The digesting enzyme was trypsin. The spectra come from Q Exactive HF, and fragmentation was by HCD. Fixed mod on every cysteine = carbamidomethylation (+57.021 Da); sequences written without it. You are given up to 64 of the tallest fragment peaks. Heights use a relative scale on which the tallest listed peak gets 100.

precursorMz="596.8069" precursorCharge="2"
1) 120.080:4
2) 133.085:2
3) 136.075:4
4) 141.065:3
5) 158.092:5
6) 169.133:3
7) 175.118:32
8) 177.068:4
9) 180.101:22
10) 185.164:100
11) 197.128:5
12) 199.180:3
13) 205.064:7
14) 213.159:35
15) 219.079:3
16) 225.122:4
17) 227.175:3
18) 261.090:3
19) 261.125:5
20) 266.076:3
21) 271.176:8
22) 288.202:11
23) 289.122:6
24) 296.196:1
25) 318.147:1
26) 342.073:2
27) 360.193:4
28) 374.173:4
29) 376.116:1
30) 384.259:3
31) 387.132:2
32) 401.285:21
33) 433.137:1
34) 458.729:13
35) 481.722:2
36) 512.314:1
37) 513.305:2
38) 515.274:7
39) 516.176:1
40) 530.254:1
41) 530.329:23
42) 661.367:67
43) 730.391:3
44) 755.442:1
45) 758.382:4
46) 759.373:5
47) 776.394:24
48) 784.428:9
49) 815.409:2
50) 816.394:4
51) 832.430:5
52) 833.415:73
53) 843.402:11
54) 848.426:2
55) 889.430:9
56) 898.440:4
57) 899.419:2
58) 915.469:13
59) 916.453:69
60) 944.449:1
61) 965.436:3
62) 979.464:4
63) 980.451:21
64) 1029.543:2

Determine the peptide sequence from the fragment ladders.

The precursor is at m/z 596.8069, its charge is 2+, and its neutral mass is 1191.599 Da.

Take water plus a proton (19.018) as the start and read the y series from the C-terminus:
y1 175.118: +156.100 = R
y2 288.202: +113.084 = L/I
y3 401.285: +113.083 = L/I
y4 530.329: +129.044 = E
y5 661.367: +131.038 = M
y6 776.394: +115.027 = tentatively D
y7 833.415: +57.021 = G
y8 980.451: +147.036 = M(+15.99)
The last y ion falls 212.16 short of MH+, which corresponds to a gap that could be L/I + V

Stepping through the b ions from the N-terminus, beginning from a proton (1.007):
b2 213.159: +212.152 = a gap that could be L/I + V
b3 360.193: +147.034 = M(+15.99)

Putting the steps together: <gap 212.152>M(ox)G<gap 115.027>MELLR. This is not a full sequence. Leu and Ile weigh the same, so both are written L.

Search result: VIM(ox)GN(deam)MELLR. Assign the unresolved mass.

VI weighs 212.152, for the gap of 212.152.
N(deam) weighs 115.027, for the gap of 115.027.
The whole peptide comes to 1191.599 Da, against 1191.599 measured.

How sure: 99%
Peak labels:
175.118 y1 +R
288.202 y2 +L
401.285 y3 +L
530.329 y4 +E
661.367 y5 +M
776.394 y6 +N(deam)
833.415 y7 +G
980.451 y8 +M(ox)
213.159 b2 +VI
360.193 b3 +M(ox)
158.092 y1-17
271.176 y2-17
384.259 y3-17
512.314 y4-18
513.305 y4-17
758.382 y6-18
759.373 y6-17
815.409 y7-18
816.394 y7-17
916.453 y8-64
481.722 y8-18(2+)
1029.543 y9-64
296.196 b3-64
185.164 a2
177.068 internal M(ox)G-28
199.180 internal LL-28
205.064 internal M(ox)G
227.175 internal LL
261.090 internal ME
261.125 internal IM(ox)
318.147 internal IM(ox)G
374.173 internal MEL
376.116 internal N(deam)ME
433.137 internal GN(deam)ME